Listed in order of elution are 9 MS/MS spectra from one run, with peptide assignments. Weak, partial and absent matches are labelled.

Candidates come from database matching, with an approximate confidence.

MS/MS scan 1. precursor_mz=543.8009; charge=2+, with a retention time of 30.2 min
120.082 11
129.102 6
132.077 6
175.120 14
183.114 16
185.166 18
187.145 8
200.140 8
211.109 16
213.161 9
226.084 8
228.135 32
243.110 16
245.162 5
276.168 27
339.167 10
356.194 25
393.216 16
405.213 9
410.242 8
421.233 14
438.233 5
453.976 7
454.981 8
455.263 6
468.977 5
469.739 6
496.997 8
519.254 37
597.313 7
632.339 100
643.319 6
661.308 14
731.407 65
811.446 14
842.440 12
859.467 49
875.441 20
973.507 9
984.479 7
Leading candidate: LNQVLNETR [0.99]
Chemical formula: C45H79N15O16
Calculated mass: 1085.5829 Da
Measured neutral mass: 1085.587 Da
Interpreted peaks: 175.12 = y1, 276.17 = y2, 405.21 = y3, 519.25 = y4, 632.34 = y5, 731.41 = y6, 859.47 = y7, 973.51 = y8, 228.14 = b2, 356.19 = b3, 455.26 = b4, 842.44 = y7-NH3, 421.23 = y7-H2O++, 211.11 = b2-NH3, 339.17 = b3-NH3, 438.23 = b4-NH3, 200.14 = a2, 185.17 = int. VL-CO, 213.16 = int. VL, 243.11 = int. NQ

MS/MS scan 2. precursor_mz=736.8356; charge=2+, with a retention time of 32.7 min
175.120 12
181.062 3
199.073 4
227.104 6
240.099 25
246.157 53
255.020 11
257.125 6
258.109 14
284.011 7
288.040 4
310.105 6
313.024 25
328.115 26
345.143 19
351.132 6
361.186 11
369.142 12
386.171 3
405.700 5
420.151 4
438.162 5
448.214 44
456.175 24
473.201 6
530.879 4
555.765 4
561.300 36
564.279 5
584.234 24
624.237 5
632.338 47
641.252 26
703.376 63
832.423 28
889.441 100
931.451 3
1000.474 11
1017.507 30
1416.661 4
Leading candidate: [Gln->pyro-Glu]-QSEQQGEAALSDAR [0.99]
Chemical formula: C58H93N19O26
Calculated mass: 1471.6539 Da
Measured neutral mass: 1471.657 Da
Interpreted peaks: 175.12 = y1, 246.16 = y2, 361.19 = y3, 448.21 = y4, 561.30 = y5, 632.34 = y6, 703.38 = y7, 832.42 = y8, 889.44 = y9, 1017.51 = y10, 199.07 = b2, 328.12 = b3, 456.18 = b4, 584.23 = b5, 641.25 = b6, 1000.47 = y10-NH3, 564.28 = y11-H2O++, 181.06 = b2-H2O, 310.11 = b3-H2O, 438.16 = b4-H2O, 240.10 = int. EQ-H2O, 257.13 = int. QQ, 258.11 = int. EQ, 345.14 = int. SEQ, 386.17 = int. EQQ, 473.20 = int. SEQQ

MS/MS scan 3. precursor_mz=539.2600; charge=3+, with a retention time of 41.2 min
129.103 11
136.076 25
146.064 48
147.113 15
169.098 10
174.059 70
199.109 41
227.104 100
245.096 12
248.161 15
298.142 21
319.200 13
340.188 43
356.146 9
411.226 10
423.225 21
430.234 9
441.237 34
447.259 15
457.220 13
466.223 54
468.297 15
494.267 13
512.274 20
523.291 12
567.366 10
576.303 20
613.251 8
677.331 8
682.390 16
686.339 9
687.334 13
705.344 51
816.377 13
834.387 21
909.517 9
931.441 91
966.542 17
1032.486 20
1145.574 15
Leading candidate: [Acetyl]-MAPELTPEEEQATK [0.99]
Chemical formula: C68H110N16O27S
Calculated mass: 1614.7447 Da
Measured neutral mass: 1614.758 Da
Interpreted peaks: 147.11 = y1, 248.16 = y2, 319.20 = y3, 447.26 = y4, 576.30 = y5, 705.34 = y6, 834.39 = y7, 931.44 = y8, 466.22 = y8++, 1032.49 = y9, 1145.57 = y10, 686.34 = y12++, 174.06 = b1, 245.10 = b2, 129.10 = y1-H2O, 430.23 = y4-NH3, 687.33 = y6-H2O, 816.38 = y7-H2O, 457.22 = y8-H2O++, 677.33 = y12-H2O++, 146.06 = a1, 169.10 = int. AP, 199.11 = int. TP, 227.10 = int. PE, 298.14 = int. APE, 340.19 = int. PEL, 356.15 = int. PEE, 411.23 = int. APEL, 441.24 = int. PELT, 613.25 = int. PEEEQ

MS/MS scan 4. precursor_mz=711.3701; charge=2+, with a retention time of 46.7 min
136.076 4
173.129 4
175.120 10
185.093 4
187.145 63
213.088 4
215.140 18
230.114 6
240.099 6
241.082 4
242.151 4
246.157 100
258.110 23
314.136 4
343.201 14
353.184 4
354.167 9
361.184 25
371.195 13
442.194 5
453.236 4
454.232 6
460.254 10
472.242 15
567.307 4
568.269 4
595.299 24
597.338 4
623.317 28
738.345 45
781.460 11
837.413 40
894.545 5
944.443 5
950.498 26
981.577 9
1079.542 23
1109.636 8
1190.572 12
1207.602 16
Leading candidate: TIQELVDYVN[Deamidated]AR [0.99]
Chemical formula: C62H100N16O22
Calculated mass: 1420.7198 Da
Measured neutral mass: 1420.726 Da
Interpreted peaks: 175.12 = y1, 246.16 = y2, 361.18 = y3, 460.25 = y4, 623.32 = y5, 738.35 = y6, 837.41 = y7, 950.50 = y8, 1079.54 = y9, 1207.60 = y10, 215.14 = b2, 343.20 = b3, 472.24 = b4, 1190.57 = y10-NH3, 595.30 = y10-H2O++, 454.23 = b4-H2O, 187.15 = a2, 230.11 = int. QE-CO, 240.10 = int. QE-H2O, 242.15 = int. IQ, 258.11 = int. QE, 353.18 = int. IQE-H2O, 371.20 = int. IQE, 136.08 = Y immonium

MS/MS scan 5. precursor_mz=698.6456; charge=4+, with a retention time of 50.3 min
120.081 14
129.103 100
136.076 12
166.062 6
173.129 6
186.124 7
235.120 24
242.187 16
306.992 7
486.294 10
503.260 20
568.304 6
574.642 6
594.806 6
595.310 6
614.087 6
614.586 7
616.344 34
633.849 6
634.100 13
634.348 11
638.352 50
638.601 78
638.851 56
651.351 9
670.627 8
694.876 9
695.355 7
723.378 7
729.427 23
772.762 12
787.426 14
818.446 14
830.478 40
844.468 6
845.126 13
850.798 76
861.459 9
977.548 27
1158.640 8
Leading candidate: LKPHEEPLRSEILSGKFTILNVRD [0.90]
Chemical formula: C125H207N35O37
Calculated mass: 2790.5392 Da
Measured neutral mass: 2790.553 Da
Interpreted peaks: 503.26 = y4, 616.34 = y5, 729.43 = y6, 830.48 = y7, 977.55 = y8, 1158.64 = y20++, 772.76 = y20+++, 818.45 = y21+++, 614.09 = y21++++, 850.80 = y22+++, 638.35 = y22++++, 242.19 = b2, 120.08 = F immonium, 638.60 = y22++++ isotope, 638.85 = y22++++ 2nd isotope

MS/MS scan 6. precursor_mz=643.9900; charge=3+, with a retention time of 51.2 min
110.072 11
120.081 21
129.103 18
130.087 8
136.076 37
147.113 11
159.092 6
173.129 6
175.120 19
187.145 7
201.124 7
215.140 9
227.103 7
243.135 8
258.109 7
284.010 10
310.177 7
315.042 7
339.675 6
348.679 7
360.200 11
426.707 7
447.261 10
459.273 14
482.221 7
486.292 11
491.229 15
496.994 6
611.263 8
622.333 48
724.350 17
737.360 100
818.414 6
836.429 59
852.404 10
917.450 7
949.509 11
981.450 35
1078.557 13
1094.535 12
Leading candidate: GPHAM[Oxidation]TIQELVDYVNAR [0.99]
Chemical formula: C83H132N24O27S
Calculated mass: 1928.9414 Da
Measured neutral mass: 1928.948 Da
Interpreted peaks: 175.12 = y1, 360.20 = y3, 459.27 = y4, 622.33 = y5, 737.36 = y6, 836.43 = y7, 949.51 = y8, 1078.56 = y9, 611.26 = b6, 724.35 = b7, 852.40 = b8, 426.71 = b8++, 981.45 = b9, 491.23 = b9++, 1094.54 = b10, 818.41 = y7-H2O, 917.45 = b9-CH4SO, 482.22 = b9-H2O++, 187.15 = int. TI-CO, 215.14 = int. TI, 243.14 = int. EL, 258.11 = int. QE, 110.07 = H immonium, 136.08 = Y immonium

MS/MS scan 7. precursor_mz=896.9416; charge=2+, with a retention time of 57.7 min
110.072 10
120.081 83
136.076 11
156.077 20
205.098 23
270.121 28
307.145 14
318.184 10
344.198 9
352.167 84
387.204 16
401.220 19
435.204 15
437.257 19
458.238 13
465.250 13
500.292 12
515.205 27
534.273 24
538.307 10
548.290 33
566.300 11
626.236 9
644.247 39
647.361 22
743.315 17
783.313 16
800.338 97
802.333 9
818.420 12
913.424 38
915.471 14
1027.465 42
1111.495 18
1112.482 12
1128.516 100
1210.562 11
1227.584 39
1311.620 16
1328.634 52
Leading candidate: FGFLTVTNLGVENMNH [0.99]
Chemical formula: C80H121N21O24S
Calculated mass: 1791.8614 Da
Measured neutral mass: 1791.869 Da
Interpreted peaks: 156.08 = y1, 270.12 = y2, 515.21 = y4, 644.25 = y5, 743.32 = y6, 800.34 = y7, 913.42 = y8, 1027.47 = y9, 1128.52 = y10, 1227.58 = y11, 1328.63 = y12, 205.10 = b2, 352.17 = b3, 465.25 = b4, 566.30 = b5, 626.24 = y5-H2O, 783.31 = y7-NH3, 1111.50 = y10-NH3, 1210.56 = y11-NH3, 548.29 = b5-H2O, 647.36 = b6-H2O, 437.26 = a4, 538.31 = a5, 318.18 = int. GFL, 110.07 = H immonium, 120.08 = F immonium

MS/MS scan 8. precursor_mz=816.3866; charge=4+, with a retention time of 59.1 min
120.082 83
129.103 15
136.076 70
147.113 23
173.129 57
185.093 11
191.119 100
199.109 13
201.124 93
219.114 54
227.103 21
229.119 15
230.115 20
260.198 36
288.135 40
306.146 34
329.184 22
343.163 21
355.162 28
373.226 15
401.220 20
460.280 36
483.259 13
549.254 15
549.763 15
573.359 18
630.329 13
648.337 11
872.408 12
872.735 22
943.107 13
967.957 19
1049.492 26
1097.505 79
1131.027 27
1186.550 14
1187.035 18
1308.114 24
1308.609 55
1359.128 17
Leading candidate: AFSIQTPEQYYFC[Carbamidomethyl]YKAILEFAEKEGMV [0.60]
Measured neutral mass: 3261.517 Da
Interpreted peaks: 967.96 = y16++, 1049.49 = y17++, 1131.03 = y18++, 1308.11 = y21++, 872.41 = y21+++, 219.11 = b2, 306.15 = b3, 648.34 = b6, 1186.55 = y19-NH3++, 288.14 = b3-H2O, 401.22 = b4-H2O, 630.33 = b6-H2O, 191.12 = a2, 173.13 = int. SI-CO, 199.11 = int. TP, 201.12 = int. SI, 227.10 = int. PE, 230.12 = int. QT, 329.18 = int. SIQ, 355.16 = int. PEQ, 120.08 = F immonium, 136.08 = Y immonium, 872.74 = y21+++ isotope, 1308.61 = y21++ isotope

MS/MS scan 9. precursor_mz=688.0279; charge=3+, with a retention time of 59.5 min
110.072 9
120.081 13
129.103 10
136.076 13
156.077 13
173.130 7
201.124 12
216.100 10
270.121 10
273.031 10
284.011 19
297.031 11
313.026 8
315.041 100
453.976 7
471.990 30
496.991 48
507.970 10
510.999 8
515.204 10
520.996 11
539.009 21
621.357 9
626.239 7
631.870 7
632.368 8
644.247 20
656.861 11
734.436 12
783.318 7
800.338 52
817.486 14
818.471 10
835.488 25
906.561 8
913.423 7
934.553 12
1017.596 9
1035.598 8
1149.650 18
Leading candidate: IRFGFLTVTNLGVENMNH [0.99]
Chemical formula: C92H144N26O26S
Calculated mass: 2061.0466 Da
Measured neutral mass: 2061.062 Da
Interpreted peaks: 156.08 = y1, 270.12 = y2, 515.20 = y4, 644.25 = y5, 800.34 = y7, 913.42 = y8, 621.36 = b5, 734.44 = b6, 835.49 = b7, 934.55 = b8, 1035.60 = b9, 1149.65 = b10, 631.87 = b11++, 626.24 = y5-H2O, 783.32 = y7-NH3, 1017.60 = b9-H2O, 906.56 = a8, 173.13 = int. TV-CO, 201.12 = int. TV, 216.10 = int. TN, 110.07 = H immonium, 120.08 = F immonium, 632.37 = b11++ isotope

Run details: Sample species: Homo sapiens. Fragmentation: HCD.